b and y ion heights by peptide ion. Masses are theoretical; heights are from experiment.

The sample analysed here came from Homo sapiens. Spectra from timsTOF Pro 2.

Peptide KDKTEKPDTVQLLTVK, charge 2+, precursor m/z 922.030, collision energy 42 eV
1) 347.229:305 <y(3)>
2) 372.224:999 <b(3)>
3) 460.313:819 <y(4)>
4) 473.272:458 <b(4)>
5) 602.314:833 <b(5)>
6) 701.456:611 <y(6)>
7) 730.409:291 <b(6)>
8) 1016.599:860 <y(9)>
9) 1113.651:139 <y(10)>
10) 1142.605:139 <b(10)>
11) 1241.746:347 <y(11)>
12) 1370.789:194 <y(12)>
13) 1496.832:416 <b(13)>
14) 1696.948:333 <b(15)>

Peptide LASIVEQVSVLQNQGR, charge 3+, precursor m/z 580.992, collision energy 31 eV
1) 360.199:248 <y(3)>
2) 385.245:743 <b(4)>
3) 451.246:273 <y(8) 2+>
4) 474.242:999 <y(4)>
5) 602.300:666 <y(5)>
6) 613.356:85 <b(6)>
7) 629.331:94 <y(11) 2+>
8) 715.385:418 <y(6)>
9) 741.414:461 <b(7)>
10) 814.453:316 <y(7)>
11) 901.485:760 <y(8)>
12) 1000.553:94 <y(9)>

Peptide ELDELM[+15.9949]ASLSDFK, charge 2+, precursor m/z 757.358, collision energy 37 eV
1) 294.181:482 <y(2)>
2) 358.161:635 <b(3)>
3) 409.208:306 <y(3)>
4) 487.203:176 <b(4)>
5) 496.240:540 <y(4)>
6) 600.288:400 <b(5)>
7) 696.356:435 <y(6)>
8) 767.393:529 <y(7)>
9) 914.429:999 <y(8)>
10) 1027.513:694 <y(9)>
11) 1156.555:517 <y(10)>
12) 1271.582:129 <y(11)>

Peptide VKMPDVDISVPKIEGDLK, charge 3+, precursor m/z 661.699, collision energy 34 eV
1) 228.171:999 <b(2)>
2) 260.197:415 <y(2)>
3) 359.211:394 <b(3)>
4) 401.737:143 <y(7) 2+>
5) 432.245:163 <y(4)>
6) 450.263:265 <y(8) 2+>
7) 543.314:75 <y(10) 2+>
8) 561.288:564 <y(5)>
9) 571.291:530 <b(5)>
10) 599.856:272 <y(11) 2+>
11) 657.369:170 <y(12) 2+>
12) 674.372:387 <y(6)>
13) 706.903:326 <y(13) 2+>
14) 785.386:380 <b(7)>
15) 802.467:170 <y(7)>
16) 812.943:625 <y(15) 2+>
17) 878.464:496 <y(16) 2+>
18) 898.470:136 <b(8)>
19) 899.520:605 <y(8)>
20) 985.502:245 <b(9)>
21) 998.588:292 <y(9)>
22) 1084.571:313 <b(10)>
23) 1085.620:449 <y(10)>
24) 1198.704:190 <y(11)>
25) 1313.731:156 <y(12)>
26) 1527.826:306 <y(14)>

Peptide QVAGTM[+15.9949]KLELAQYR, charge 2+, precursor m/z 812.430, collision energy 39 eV
1) 299.171:999 <b(3)>
2) 338.182:141 <y(2)>
3) 466.241:371 <y(3)>
4) 650.362:154 <y(5)>
5) 779.405:551 <y(6)>

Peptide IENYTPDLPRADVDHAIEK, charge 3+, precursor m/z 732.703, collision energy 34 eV
1) 621.288:999 <b(5)>
2) 682.370:500 <y(12) 2+>
3) 718.341:692 <b(6)>
4) 788.410:519 <y(14) 2+>
5) 811.431:903 <y(7)>
6) 838.934:230 <y(15) 2+>
7) 977.487:269 <y(17) 2+>
8) 1042.008:384 <y(18) 2+>

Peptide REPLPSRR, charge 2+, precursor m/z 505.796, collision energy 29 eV
1) 286.151:555 <b(2)>
2) 496.288:588 <b(4)>
3) 515.305:577 <y(4)>
4) 680.373:500 <b(6)>
5) 725.442:999 <y(6)>
6) 836.474:644 <b(7)>
7) 854.484:255 <y(7)>

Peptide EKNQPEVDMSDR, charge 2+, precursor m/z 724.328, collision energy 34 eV
1) 258.145:293 <b(2)>
2) 372.188:368 <b(3)>
3) 377.178:165 <y(3)>
4) 500.246:969 <b(4)>
5) 508.218:563 <y(4)>
6) 597.299:158 <b(5)>
7) 623.245:421 <y(5)>
8) 722.314:218 <y(6)>
9) 726.342:390 <b(6)>
10) 825.410:173 <b(7)>
11) 851.356:83 <y(7)>
12) 948.409:931 <y(8)>
13) 1076.468:173 <y(9)>
14) 1190.511:999 <y(10)>
15) 1273.536:346 <b(11)>

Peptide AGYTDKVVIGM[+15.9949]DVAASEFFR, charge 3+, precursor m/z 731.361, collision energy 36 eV
1) 292.129:79 <b(3)>
2) 322.187:212 <y(2)>
3) 393.177:527 <b(4)>
4) 417.721:496 <b(8) 2+>
5) 469.256:598 <y(3)>
6) 508.204:260 <b(5)>
7) 598.298:440 <y(4)>
8) 633.805:621 <b(12) 2+>
9) 636.299:189 <b(6)>
10) 679.824:220 <y(12) 2+>
11) 685.330:700 <y(5)>
12) 729.358:228 <y(13) 2+>
13) 735.367:661 <b(7)>
14) 754.377:79 <b(15) 2+>
15) 756.367:621 <y(6)>
16) 827.405:999 <y(7)>
17) 834.436:488 <b(8)>
18) 926.473:448 <y(8)>
19) 947.520:330 <b(9)>
20) 1004.541:87 <b(10)>
21) 1041.500:205 <y(9)>
22) 1151.577:94 <b(11)>
23) 1188.535:464 <y(10)>
24) 1245.557:79 <y(11)>
25) 1266.604:440 <b(12)>
26) 1457.709:87 <y(13)>

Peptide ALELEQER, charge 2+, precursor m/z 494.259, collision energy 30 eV
1) 304.162:79 <y(2)>
2) 314.171:110 <b(3)>
3) 432.220:525 <y(3)>
4) 556.298:23 <b(5)>
5) 561.263:882 <y(4)>
6) 674.347:967 <y(5)>
7) 684.356:115 <b(6)>
8) 803.389:999 <y(6)>
9) 916.473:29 <y(7)>

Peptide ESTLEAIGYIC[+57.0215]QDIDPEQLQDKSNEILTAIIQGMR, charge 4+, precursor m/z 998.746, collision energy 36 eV
1) 363.181:827 <y(3)>
2) 491.239:746 <y(4)>
3) 558.334:459 <y(10) 2+>
4) 560.256:126 <b(5)>
5) 604.324:115 <y(5)>
6) 631.293:597 <b(6)>
7) 717.408:287 <y(6)>
8) 788.445:999 <y(7)>
9) 889.492:115 <y(8)>
10) 964.462:333 <b(9)>
11) 1002.576:333 <y(9)>
12) 1142.602:528 <y(20) 2+>
13) 1256.657:230 <y(22) 2+>
14) 1365.635:253 <b(12)>
15) 1439.158:310 <b(25) 2+>
16) 1495.700:310 <b(26) 2+>
17) 1552.242:149 <b(27) 2+>